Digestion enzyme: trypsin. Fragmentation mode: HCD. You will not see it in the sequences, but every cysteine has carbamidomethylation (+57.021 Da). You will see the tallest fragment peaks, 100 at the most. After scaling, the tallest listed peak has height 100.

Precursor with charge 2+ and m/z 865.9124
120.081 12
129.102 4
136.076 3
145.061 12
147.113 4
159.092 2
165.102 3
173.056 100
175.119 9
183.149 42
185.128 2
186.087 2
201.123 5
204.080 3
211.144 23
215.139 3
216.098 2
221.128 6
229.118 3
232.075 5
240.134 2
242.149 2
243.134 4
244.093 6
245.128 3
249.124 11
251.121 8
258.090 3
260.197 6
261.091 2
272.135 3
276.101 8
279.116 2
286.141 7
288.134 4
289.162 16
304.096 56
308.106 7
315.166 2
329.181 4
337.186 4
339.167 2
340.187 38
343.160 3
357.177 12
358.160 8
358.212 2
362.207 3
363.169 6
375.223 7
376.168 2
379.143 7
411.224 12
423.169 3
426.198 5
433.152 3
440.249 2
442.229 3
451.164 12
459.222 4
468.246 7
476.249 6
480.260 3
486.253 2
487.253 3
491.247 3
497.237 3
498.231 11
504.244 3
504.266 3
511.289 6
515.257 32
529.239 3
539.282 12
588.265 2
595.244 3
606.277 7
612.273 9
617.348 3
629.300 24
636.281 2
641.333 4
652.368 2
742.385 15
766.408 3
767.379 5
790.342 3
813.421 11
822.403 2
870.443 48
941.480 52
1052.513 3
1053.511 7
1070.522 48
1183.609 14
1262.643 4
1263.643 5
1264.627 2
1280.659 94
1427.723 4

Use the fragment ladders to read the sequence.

Converting the precursor at m/z 865.9124 (2+) to neutral mass gives 1729.810 Da.

The y series is read from the C-terminus and starts from water plus a proton (19.018):
y1 175.119: +156.101 = R
y2 289.162: +114.043 = N
y4 515.257: +226.095 = a gap that could be E + P
y5 629.300: +114.043 = N
y6 742.385: +113.085 = L/I
y7 813.421: +71.036 = A
y8 870.443: +57.022 = G
y9 941.480: +71.037 = A
y10 1070.522: +129.042 = E
y11 1183.609: +113.087 = L/I
y12 1280.659: +97.050 = P
y13 1427.723: +147.064 = F
Gap between the last y ion and the whole peptide (MH+): 303.09 = a gap (residues unknown)

b ions in order from the N-terminus, measured from a proton (1.007):
b(n) 173.056: +172.049 = a gap that could be D + G
b(n) 304.096: +131.040 = M
b(n) 451.164: +147.068 = F
b(n) 790.342: +339.178 = a gap (residues unknown)

Together the steps give <172.049>MFPLEAGALN<226.095>NR, with each open stretch written as its mass. L = Leu or Ile.

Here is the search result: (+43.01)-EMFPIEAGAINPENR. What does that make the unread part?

(+43.01)-E accounts for the 172.049 gap (calc. 172.048).
PE accounts for the 226.095 gap (calc. 226.095).
Peptide mass: 1729.809 Da (calculated).

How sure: 99%
Peak assignments: b1 173.056, y12 1280.659, b2 304.096, y9 941.480, y10 1070.522, y8 870.443, int PI-CO 183.149, int PIE 340.187, y4 515.257, y5 629.300, int PI 211.144, y2 289.162, y6 742.385, y11 1183.609, Imm-F 120.081, b3 451.164, a1 145.061, int PIEAGA 539.282, int PIEA 411.224, y4-NH3 498.231, y7 813.421, y5-NH3 612.273, y1 175.119, a2 276.101, int MF-CO 251.121, int PIEAG 468.246, int EN 244.093, y12-NH3 1263.643, y13 1427.723, int IE 243.134, y12-H2O 1262.643, y2-NH3 272.135, y10-H2O 1052.513, int FPIE 487.253, a3 423.169, int FP 245.128, b3-H2O 433.152, int IE-CO 215.139, b6 790.342, int MFP 376.168, int FPI 358.212, int AI 185.128, int EN-CO 216.098, int GAI 242.149, int MF 279.116